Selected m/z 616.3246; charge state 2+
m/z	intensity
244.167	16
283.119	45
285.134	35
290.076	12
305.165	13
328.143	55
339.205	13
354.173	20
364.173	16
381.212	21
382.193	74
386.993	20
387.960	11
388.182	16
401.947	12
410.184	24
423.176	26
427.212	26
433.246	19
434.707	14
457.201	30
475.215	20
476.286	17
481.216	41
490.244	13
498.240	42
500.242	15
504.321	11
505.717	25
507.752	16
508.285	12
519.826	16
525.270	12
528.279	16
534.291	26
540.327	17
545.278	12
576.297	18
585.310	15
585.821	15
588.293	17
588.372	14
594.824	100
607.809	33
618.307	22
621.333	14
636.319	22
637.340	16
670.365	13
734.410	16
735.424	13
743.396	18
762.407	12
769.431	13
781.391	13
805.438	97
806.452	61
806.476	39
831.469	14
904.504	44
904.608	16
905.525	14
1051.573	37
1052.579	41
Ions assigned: y4 at 433.246 | y5 +T at 534.291 | y7 +LS at 734.410 | y8 +A at 805.438 | y9 +V at 904.504 | y10 +F at 1051.573 | b2 +[Carbamyl]-HF at 328.143 | b3 +V at 427.212 | b4 +A at 498.240 | b9(2+) at 507.752 | b7-H2O at 781.391 | precursor-NH3(2+) at 607.809 | internal-TNTA at 388.182 | y10+i at 1052.579
Proposed peptide: [Carbamyl]-HFVALSTNTAK (confidence 85%); or none of these (confidence 15%)
PTMs: carbamylation on the N-terminus; Mass error: -0.8 ppm; Backbone bonds with an ion: 7 of 10; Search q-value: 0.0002; Stretches of unproven order: L5-S6, N8-T9, A10-K11

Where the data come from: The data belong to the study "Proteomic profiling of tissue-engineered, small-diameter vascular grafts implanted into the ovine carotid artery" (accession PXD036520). Sample origin: Ovis aries. Peptides were produced with trypsin as the protease. Instrument used: timsTOF Pro.